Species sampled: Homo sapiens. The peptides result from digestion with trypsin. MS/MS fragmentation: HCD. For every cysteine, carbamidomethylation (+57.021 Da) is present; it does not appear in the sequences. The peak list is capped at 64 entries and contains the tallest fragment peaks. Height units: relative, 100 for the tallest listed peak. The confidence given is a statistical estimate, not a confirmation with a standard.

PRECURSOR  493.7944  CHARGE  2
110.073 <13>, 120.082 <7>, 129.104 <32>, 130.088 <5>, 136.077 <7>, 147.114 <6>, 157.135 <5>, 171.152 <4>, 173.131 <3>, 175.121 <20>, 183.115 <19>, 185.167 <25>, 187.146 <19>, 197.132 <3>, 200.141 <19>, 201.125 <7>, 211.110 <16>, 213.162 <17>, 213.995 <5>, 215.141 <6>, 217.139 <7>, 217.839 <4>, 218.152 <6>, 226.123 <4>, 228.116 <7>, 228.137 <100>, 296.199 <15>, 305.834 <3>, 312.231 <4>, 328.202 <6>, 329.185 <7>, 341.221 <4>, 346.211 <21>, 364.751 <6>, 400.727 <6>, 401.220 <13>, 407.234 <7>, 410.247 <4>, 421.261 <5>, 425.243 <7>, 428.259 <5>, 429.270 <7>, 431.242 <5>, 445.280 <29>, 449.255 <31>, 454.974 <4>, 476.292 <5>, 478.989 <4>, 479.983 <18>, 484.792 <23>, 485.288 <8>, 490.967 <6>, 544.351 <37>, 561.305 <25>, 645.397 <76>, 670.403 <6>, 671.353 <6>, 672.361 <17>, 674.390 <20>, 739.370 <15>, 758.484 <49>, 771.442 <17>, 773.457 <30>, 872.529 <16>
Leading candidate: LNITVVQAK selected as M+1 - highly likely, 90%
Monoisotopic mass: 984.5968 Da
Matched intensity: 54%
Protein's organism: Homo sapiens
Order taken from the database: none
Fragment matches: 147.11 [y1], 218.15 [y2], 346.21 [y3], 445.28 [y4], 544.35 [y5], 645.40 [y6], 758.48 [y7], 872.53 [y8], 228.14 [b2], 341.22 [b3], 129.10 [y1-H2O], 130.09 [y1-NH3], 201.13 [y2-NH3], 328.20 [y3-H2O], 329.19 [y3-NH3], 428.26 [y4-NH3], 211.11 [b2-NH3], 425.24 [b4-NH3], 200.14 [a2], 484.79 [parent-NH3++], 187.15 [internal IT-CO], 197.13 [internal IT-H2O], 215.14 [internal IT]